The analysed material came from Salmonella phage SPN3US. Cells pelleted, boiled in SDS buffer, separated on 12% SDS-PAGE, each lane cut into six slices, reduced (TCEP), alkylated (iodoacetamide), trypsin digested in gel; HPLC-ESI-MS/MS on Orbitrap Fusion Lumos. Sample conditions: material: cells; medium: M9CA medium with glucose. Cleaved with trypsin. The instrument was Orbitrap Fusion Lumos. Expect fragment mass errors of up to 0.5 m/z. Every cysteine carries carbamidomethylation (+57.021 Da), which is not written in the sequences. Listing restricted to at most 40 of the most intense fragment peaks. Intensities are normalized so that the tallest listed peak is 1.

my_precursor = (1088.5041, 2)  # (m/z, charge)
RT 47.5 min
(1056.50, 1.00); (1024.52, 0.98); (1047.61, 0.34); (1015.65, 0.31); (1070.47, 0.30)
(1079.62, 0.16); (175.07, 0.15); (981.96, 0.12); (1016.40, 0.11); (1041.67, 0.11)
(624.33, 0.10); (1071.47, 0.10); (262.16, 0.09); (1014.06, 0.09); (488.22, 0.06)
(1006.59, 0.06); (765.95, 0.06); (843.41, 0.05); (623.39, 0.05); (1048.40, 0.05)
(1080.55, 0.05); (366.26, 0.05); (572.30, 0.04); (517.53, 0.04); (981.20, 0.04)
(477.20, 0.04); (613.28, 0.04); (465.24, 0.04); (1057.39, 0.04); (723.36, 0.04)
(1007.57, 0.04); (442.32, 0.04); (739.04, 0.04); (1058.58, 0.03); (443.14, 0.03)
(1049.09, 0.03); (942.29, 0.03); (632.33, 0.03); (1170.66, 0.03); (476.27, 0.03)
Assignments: y1 +R (175.07), y4 +LAE (488.22), y7 +PEE (843.41), y9 +PT (1041.67), y10 +E (1170.66), y13++ +M(+15.99)GR (765.95), y17++ (1024.52), b4 (517.53), b8 (1006.59), y17-H2O++ (1015.65), p-H2O++ (1079.62), b8 13C (1007.57)
Peptide: QM(+15.99)LQEM(+15.99)GREPTPEELAER 90%
Modifications: oxidation on M2 and oxidation on M6 | Calculated mass: 2174.9936 Da | Error: +0.0 ppm | Bonds covered: 8 of 17 | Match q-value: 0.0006 | Residues whose order the peaks leave open: M2-Q4, M6-R8, P10-T11, P12-E14, L15-E17